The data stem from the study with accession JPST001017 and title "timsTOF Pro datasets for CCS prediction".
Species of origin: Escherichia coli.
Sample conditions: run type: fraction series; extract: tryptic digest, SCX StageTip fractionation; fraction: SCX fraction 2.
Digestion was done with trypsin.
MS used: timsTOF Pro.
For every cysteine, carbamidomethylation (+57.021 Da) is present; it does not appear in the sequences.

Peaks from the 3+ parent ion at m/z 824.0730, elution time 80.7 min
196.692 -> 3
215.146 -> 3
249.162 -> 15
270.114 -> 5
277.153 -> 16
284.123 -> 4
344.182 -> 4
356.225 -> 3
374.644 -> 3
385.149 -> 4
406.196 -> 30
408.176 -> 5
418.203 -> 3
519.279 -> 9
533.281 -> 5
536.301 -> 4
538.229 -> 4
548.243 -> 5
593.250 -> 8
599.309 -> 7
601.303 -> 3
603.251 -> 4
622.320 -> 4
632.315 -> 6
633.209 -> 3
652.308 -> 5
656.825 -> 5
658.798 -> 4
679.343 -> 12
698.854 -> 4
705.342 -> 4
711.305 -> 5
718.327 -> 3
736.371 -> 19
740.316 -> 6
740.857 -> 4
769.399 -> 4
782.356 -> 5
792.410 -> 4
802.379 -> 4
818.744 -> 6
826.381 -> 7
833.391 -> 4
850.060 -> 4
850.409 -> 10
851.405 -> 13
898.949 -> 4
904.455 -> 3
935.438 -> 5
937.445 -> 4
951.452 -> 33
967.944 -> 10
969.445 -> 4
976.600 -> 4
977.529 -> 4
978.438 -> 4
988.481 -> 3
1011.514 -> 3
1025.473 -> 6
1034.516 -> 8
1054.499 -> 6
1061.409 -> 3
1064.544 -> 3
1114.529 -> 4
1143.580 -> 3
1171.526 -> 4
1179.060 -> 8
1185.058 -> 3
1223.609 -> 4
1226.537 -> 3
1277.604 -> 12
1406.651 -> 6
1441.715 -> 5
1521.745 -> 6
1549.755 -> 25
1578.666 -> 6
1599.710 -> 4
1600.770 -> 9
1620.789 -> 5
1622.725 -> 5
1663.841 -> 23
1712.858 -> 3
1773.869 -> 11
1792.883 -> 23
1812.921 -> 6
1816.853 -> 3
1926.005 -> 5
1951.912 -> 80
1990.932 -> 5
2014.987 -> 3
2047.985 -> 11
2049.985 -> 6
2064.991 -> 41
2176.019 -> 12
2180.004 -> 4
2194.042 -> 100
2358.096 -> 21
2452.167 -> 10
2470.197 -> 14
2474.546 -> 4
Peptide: LYELCEIAREELTNGGYNIGR
Confidence in the match: 99%
Alternative assignments: n/a
Modifications: only the fixed ones
Monoisotopic mass: 2469.1958 Da
Mass error: +0.5 ppm
Matched intensity: 56%
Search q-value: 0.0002
Protein: Phosphopentomutase (deoB, P0A6K8)
Species: Escherichia coli
Stretches of unproven order: C5-I7, A8-E10, Y17-R21
Annotation:
| m/z | ion |
|---|---|
| 622.320 | y5 |
| 679.343 | y6 |
| 736.371 | y7 |
| 850.409 | y8 |
| 951.452 | y9 |
| 1064.544 | y10 |
| 1549.755 | y14 |
| 1951.912 | y17 |
| 2064.991 | y18 |
| 2194.042 | y19 |
| 1179.060 | y20^2 |
| 277.153 | b2 |
| 406.196 | b3 |
| 519.279 | b4 |
| 1277.604 | b10 |
| 1406.651 | b11 |
| 1620.789 | b13 |
| 833.391 | y8-NH3 |
| 967.944 | y17-NH3^2 |
| 2047.985 | y18-NH3 |
| 2176.019 | y19-H2O |
| 802.379 | b13-NH3^2 |
| 1773.869 | b15-H2O |
| 1054.499 | b18-H2O^2 |
| 249.162 | a2 |
| 2470.197 | p |